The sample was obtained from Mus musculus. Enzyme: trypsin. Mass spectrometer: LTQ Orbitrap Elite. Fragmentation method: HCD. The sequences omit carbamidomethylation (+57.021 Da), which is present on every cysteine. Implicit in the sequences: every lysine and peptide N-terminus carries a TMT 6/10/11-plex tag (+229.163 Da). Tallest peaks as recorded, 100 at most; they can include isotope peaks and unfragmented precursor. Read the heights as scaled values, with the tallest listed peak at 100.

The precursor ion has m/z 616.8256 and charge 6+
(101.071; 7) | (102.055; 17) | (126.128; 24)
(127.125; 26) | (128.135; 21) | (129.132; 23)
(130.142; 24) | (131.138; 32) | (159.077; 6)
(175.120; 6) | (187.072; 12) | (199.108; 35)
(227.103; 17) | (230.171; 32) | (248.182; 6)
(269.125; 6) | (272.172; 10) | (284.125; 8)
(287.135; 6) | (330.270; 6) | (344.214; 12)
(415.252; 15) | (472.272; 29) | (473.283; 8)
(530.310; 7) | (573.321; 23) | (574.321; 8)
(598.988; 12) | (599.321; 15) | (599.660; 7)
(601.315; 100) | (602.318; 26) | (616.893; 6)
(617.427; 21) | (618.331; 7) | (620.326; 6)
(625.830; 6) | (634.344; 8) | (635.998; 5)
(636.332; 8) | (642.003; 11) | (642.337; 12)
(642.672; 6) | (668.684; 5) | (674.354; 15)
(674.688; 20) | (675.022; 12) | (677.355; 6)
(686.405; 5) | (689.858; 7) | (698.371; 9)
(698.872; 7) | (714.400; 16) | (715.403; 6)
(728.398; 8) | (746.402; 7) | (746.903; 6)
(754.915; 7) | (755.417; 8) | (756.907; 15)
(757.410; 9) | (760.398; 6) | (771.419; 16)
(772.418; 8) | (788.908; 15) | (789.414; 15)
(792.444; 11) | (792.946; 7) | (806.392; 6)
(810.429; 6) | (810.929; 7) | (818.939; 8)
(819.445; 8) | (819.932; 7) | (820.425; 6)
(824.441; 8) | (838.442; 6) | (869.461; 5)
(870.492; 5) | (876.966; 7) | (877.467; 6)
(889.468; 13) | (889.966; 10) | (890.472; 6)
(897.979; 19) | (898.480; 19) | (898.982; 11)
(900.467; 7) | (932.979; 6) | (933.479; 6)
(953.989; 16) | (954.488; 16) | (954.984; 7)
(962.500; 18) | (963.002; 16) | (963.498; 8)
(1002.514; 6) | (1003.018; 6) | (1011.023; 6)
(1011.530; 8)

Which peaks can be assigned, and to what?
175.120 -> y1 +R; 272.172 -> y2 +P; 634.344 -> y10^2; 698.371 -> y11^2 +Q; 754.915 -> y12^2 +L; 818.939 -> y13^2 +Q; 869.461 -> y14^2 +T; 897.979 -> y15^2 +G; 598.988 -> y15^3; 962.500 -> y16^2 +E; 642.003 -> y16^3; 1011.023 -> y17^2 +P; 674.354 -> y17^3; 344.214 -> b1 +N; 415.252 -> b2 +A; 472.272 -> b3 +G; 601.315 -> b4 +E; 714.400 -> b5 +I; 771.419 -> b6 +G; 900.467 -> b7 +E; 760.398 -> b10^2 +M[Oxidation]KD; 788.908 -> b11^2 +G; 838.442 -> b12^2 +V; 625.830 -> y10-NH3^2; 689.858 -> y11-NH3^2; 746.402 -> y12-NH3^2; 810.429 -> y13-NH3^2; 889.468 -> y15-NH3^2; 953.989 -> y16-NH3^2; 1002.514 -> y17-NH3^2; 573.321 -> a4; 686.405 -> a5; 159.077 -> internal-GT; 187.072 -> internal-GE; 199.108 -> internal-PT; 227.103 -> internal-PE; 269.125 -> internal-GTQ-H2O; 284.125 -> internal-PEG; 287.135 -> internal-GTQ; 620.326 -> internal-M[Oxidation]KD; 677.355 -> internal-M[Oxidation]KDG; 101.071 -> imm Q; 102.055 -> imm E; 230.171 -> intact tag; 126.128 -> reporter; 127.125 -> reporter; 128.135 -> reporter; 129.132 -> reporter; 130.142 -> reporter; 131.138 -> reporter; 574.321 -> a4 M+1; 599.321 -> y15^3 M+1; 599.660 -> y15^3 M+2; 602.318 -> b4 M+1; 642.337 -> y16^3 M+1; 642.672 -> y16^3 M+2; 674.688 -> y17^3 M+1; 675.022 -> y17^3 M+2; 698.872 -> y11^2 M+1; 715.403 -> b5 M+1; 746.903 -> y12-NH3^2 M+1; 755.417 -> y12^2 M+1; 772.418 -> b6 M+1; 789.414 -> b11^2 M+1; 810.929 -> y13-NH3^2 M+1; 819.445 -> y13^2 M+1; 889.966 -> y15-NH3^2 M+1; 890.472 -> y15-NH3^2 M+2; 898.480 -> y15^2 M+1; 898.982 -> y15^2 M+2; 954.488 -> y16-NH3^2 M+1; 954.984 -> y16-NH3^2 M+2; 963.002 -> y16^2 M+1; 963.498 -> y16^2 M+2; 1003.018 -> y17-NH3^2 M+1; 1011.530 -> y17^2 M+1

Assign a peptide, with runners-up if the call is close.
NAGEIGEM[Oxidation]KDGVPEGTQLQAHRNPTYRPR (confidence 0.99)

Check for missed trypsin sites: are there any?
No cut occurred after K9 and R22, so the count is 2.

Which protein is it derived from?
Isoform 2 of Y-box-binding protein 3 (Ybx3, Q9JKB3-2), residues 183 to 211; number of other genes with the same peptide: 2.